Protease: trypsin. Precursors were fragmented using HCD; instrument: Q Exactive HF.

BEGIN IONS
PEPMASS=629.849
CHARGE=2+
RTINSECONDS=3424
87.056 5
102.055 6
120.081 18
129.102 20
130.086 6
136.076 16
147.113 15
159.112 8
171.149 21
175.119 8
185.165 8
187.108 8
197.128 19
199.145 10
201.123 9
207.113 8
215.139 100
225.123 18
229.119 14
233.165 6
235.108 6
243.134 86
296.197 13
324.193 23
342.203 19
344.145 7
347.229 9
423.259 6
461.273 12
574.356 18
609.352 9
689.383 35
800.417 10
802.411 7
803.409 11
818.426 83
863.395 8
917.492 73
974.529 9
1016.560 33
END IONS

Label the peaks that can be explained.
87.056 imm. N
102.055 a1
129.102 y1-H2O
130.086 y1-NH3
147.113 y1
171.149 int VV-CO
199.145 int VV
201.123 int SL
215.139 a2
225.123 b2-H2O
229.119 int VE
243.134 b2
324.193 b3-H2O
342.203 b3
344.145 int VED
347.229 y3
423.259 b4-H2O
461.273 y4
574.356 y5
689.383 y6
800.417 y7-H2O
818.426 y7
917.492 y8
1016.560 y9

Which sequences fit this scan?
ELVVEDLNSLK
Confidence in the match: very high

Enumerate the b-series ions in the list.
b2 and b3.